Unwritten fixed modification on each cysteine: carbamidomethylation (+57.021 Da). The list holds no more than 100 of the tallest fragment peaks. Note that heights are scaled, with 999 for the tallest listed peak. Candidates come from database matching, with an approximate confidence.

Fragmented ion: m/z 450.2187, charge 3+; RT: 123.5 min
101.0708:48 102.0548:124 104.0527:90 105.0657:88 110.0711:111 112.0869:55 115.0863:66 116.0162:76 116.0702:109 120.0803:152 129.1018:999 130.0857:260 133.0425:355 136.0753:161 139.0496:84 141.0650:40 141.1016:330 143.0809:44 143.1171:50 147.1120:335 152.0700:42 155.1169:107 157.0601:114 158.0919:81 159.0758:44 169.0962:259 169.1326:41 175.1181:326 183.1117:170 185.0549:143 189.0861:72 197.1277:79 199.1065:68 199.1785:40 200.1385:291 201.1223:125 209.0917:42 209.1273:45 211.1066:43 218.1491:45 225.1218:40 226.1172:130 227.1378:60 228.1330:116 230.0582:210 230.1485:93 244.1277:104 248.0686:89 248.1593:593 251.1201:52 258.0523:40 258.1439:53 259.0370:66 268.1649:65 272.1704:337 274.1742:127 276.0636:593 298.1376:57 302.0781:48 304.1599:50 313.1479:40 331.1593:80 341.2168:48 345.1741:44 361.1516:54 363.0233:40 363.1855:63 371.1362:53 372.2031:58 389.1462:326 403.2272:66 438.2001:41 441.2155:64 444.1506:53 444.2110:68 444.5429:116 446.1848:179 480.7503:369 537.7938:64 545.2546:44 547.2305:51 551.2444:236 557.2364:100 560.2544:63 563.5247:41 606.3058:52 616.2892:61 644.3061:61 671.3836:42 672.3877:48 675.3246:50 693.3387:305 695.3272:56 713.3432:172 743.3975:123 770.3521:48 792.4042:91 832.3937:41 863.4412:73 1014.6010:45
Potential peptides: {"CDLPAVSDKDTK": "very strong"}
Chemical formula: C55H93N15O22S
Calculated mass: 1347.6340 Da
Bonds covered: 9 of 11
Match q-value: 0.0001
Protein match: Pyruvate kinase (Bma-pyk-2.2, A0A0H5S8I5)
Protein's organism: Brugia malayi
Observed mass: 1347.634 Da
Interpreted peaks:
- y1, 147.1120
- y2, 248.1593
- y3, 363.1855
- y5, 606.3058
- y6, 693.3387
- y7, 792.4042
- y8, 863.4412
- y9++, 480.7503
- b2, 276.0636
- b3, 389.1462
- b5, 557.2364
- b10++, 551.2444
- y1-H2O, 129.1018
- y1-NH3, 130.0857
- y2-H2O, 230.1485
- y2-NH3++, 116.0702
- y3-H2O, 345.1741
- y6-H2O, 675.3246
- b2-H2O, 258.0523
- b3-H2O, 371.1362
- a1, 133.0425
- a2, 248.0686
- a3, 361.1516
- precursor-H2O+++, 444.2110
- precursor-NH3+++, 444.5429
- internal AVS, 258.1439
- internal PAV, 268.1649
- internal SDK-H2O, 313.1479
- internal SDK, 331.1593
- internal SDKD, 446.1848

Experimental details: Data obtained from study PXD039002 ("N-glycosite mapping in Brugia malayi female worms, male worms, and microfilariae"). The biological material was derived from Brugia malayi. Sample conditions: material: whole worms; time: adult male; treatment: PNGase F deglycosylation in 18O water; extract: total tryptic peptides (no enrichment). Enzyme used for proteolysis: trypsin. Instrument used: Q Exactive.